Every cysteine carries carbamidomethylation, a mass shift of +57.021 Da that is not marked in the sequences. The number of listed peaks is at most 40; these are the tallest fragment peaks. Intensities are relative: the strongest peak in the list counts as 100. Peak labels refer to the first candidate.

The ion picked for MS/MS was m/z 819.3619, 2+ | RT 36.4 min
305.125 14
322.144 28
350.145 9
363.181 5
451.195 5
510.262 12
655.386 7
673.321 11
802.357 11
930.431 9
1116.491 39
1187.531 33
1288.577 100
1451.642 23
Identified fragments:
363.181 → y3 +TDK
510.262 → y4 +F
673.321 → y5 +Y
802.357 → y6 +E
930.431 → y7 +Q
1116.491 → y9 +GE
1187.531 → y10 +A
1288.577 → y11 +T
1451.642 → y12 +Y
350.145 → b2 +WY
451.195 → b3 +T
Potential peptides:
1. WYTAGEQEYFTDK (0.99)
Modifications: none
Chemical formula: C76H100N16O25
Calculated monoisotopic mass: 1636.7046 Da
Mass error: +2.9 ppm
Explained intensity: 84%
Bonds covered: 9 of 12
Cleavage: one end was not made by the enzyme
Residues whose order the peaks leave open: G5-E6, T11-K13

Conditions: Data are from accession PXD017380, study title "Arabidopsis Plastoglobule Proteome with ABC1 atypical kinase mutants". This one is from Arabidopsis thaliana. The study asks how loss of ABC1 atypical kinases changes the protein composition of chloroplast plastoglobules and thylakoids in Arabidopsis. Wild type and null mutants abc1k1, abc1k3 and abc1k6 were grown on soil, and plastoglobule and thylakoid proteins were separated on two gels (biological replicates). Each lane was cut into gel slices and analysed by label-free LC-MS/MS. Sample conditions: strain: Col-0; time: 2.5 weeks growth; medium: soil, 16 hour photoperiod. Digestion protease: trypsin. Instrument | Q Exactive.